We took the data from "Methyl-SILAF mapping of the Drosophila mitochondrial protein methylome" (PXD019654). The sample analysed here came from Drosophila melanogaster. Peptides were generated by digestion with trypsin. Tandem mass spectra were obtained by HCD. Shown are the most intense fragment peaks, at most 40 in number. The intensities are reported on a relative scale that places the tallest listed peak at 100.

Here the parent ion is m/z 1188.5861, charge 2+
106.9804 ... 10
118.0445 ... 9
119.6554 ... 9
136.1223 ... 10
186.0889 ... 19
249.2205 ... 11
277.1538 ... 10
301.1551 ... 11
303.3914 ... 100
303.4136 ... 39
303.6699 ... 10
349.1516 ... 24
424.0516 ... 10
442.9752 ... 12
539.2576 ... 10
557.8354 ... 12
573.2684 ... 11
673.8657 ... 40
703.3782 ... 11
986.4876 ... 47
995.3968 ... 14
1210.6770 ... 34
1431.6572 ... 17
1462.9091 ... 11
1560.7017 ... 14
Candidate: GQYLLQLEGEQMPQDNSALNK
Probability correct: 90%
Theoretical neutral mass: 2375.1427 Da; Mass error: +6.3 ppm; Bond coverage: 6 of 20; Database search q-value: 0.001; Protein: Heat shock protein cognate 20 (Hsc20, A8JNT7); Position in protein: 141-161; Organism: Drosophila melanogaster; Neutral mass: 2375.158 Da
Assigned peaks: 986.4876 [y9], 349.1516 [b3], 186.0889 [b2], 1431.6572 [y13], 1560.7017 [y14], 703.3782 [b6]